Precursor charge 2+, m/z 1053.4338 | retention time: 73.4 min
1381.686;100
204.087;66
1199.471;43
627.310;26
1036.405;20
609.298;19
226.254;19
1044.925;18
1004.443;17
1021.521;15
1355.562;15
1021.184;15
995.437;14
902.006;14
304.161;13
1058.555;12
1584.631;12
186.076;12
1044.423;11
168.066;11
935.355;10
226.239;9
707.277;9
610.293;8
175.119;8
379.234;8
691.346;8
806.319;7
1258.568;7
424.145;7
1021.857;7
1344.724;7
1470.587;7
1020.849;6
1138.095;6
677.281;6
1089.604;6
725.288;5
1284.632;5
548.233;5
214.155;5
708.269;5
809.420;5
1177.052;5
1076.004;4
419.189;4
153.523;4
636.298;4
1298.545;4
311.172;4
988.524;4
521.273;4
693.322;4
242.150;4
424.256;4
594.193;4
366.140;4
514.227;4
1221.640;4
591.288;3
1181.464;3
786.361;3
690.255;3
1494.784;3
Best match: QLS[+79.9663]LNDGVYTEEEEDER
P(correct): 0.99
Formula: C83H129N22O40P | Calculated mass: 2104.8474 Da | Cleavages seen: 14 of 16 | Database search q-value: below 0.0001 | Neutral mass: 2104.853 Da
Ions assigned: 175.12 = y1, 304.16 = y2, 419.19 = y3, 548.23 = y4, 677.28 = y5, 806.32 = y6, 935.36 = y7, 1036.41 = y8, 1199.47 = y9, 1298.55 = y10, 1355.56 = y11, 1470.59 = y12, 1584.63 = y13, 242.15 = b2, 1181.46 = y9-H2O, 311.17 = b3-H3PO4, 424.26 = b4-H3PO4, 809.42 = b8-H3PO4, 214.16 = a2, 1004.44 = parent-H3PO4++, 1044.42 = parent-H2O++, 1044.93 = parent-NH3++

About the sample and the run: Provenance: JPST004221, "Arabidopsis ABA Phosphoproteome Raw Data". Sample organism: Arabidopsis thaliana. Recorded for this sample: strain: Col-0; genotype: wild type; material: root; treatment: abscisic acid (ABA); dose: 50 µM; time: 0 min; extract: phosphopeptide enrichment (HAMMOC). Proteins were proteolysed with trypsin. Fragmentation: HCD; instrument: Q Exactive.